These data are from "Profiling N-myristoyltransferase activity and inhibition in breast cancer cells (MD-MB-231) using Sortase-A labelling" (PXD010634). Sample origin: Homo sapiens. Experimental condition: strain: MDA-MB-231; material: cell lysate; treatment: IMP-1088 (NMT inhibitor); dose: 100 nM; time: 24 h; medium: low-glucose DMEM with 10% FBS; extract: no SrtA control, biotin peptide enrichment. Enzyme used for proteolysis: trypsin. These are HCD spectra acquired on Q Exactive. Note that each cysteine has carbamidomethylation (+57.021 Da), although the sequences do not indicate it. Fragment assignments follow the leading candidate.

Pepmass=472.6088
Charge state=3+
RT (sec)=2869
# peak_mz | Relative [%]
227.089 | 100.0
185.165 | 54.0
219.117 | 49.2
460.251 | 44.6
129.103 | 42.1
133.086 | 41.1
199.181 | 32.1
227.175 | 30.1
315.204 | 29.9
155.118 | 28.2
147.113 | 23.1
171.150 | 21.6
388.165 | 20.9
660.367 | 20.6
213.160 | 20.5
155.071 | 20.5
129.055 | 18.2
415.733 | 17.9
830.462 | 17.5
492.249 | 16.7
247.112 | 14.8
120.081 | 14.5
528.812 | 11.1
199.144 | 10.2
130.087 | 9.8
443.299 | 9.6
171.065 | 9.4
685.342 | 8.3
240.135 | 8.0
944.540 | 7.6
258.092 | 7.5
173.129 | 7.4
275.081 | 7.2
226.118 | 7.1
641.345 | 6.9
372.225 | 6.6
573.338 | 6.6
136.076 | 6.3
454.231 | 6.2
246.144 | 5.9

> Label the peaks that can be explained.
147.11 (y1 +K) | 315.20 (y3 +PA) | 443.30 (y4 +K) | 830.46 (y7 +CNL) | 415.73 (y7²⁺) | 528.81 (y9²⁺ +LL) | 247.11 (b2 +M[Oxidation]V) | 129.10 (y1-H2O) | 130.09 (y1-NH3) | 219.12 (a2) | 388.17 (int LCN)

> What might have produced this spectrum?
{"M[Oxidation]VILLCNLKPAK": 0.99}

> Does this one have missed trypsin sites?
It has none.

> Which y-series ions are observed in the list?
y1, y3, y4, y7 and y9.

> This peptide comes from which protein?
Aminoacyl tRNA synthase complex-interacting multifunctional protein 1 (AIMP1, Q12904), residues 206 to 217.

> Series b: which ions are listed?
b2.